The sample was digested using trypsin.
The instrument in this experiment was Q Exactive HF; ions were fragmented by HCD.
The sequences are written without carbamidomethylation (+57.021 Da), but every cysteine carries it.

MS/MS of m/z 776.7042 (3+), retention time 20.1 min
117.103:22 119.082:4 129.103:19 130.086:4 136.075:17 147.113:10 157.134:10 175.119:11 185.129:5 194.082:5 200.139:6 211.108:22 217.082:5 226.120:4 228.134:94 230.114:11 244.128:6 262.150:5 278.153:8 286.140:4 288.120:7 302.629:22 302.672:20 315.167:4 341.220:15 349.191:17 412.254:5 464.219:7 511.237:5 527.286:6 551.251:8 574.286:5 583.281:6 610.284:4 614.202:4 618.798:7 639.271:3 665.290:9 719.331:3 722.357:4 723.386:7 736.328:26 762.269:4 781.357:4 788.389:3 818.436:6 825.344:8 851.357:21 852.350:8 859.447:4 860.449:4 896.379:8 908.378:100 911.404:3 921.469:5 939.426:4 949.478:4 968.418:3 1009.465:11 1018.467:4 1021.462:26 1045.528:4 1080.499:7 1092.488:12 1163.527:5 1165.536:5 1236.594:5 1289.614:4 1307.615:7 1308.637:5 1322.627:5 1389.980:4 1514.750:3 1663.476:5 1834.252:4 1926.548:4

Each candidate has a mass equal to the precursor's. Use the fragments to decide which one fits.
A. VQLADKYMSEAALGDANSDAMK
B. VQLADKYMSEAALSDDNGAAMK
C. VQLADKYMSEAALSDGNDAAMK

The answer is A.

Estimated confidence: near certain
Annotation: 147.113 [y1], 278.153 [y2], 349.191 [y3], 464.219 [y4], 551.251 [y5], 665.290 [y6], 736.328 [y7], 851.357 [y8], 908.378 [y9], 1021.462 [y10], 511.237 [y10 2+], 1092.488 [y11], 1163.527 [y12], 228.134 [b2], 341.220 [b3], 412.254 [b4], 527.286 [b5], 818.436 [b7], 949.478 [b8], 1165.536 [b10], 583.281 [b10 2+], 1236.594 [b11], 618.798 [b11 2+], 1307.615 [b12], 129.103 [y1-H2O], 130.086 [y1-NH3], 211.108 [b2-NH3], 574.286 [b10-H2O 2+], 610.284 [b11-NH3 2+], 1289.614 [b12-H2O], 200.139 [a2], 157.134 [int(LA-CO)], 185.129 [int(LA)], 217.082 [int(SE)], 244.128 [int(DK)], 286.140 [int(LGD)], 288.120 [int(SEA)], 315.167 [int(ADK)], 136.075 [immonium Y]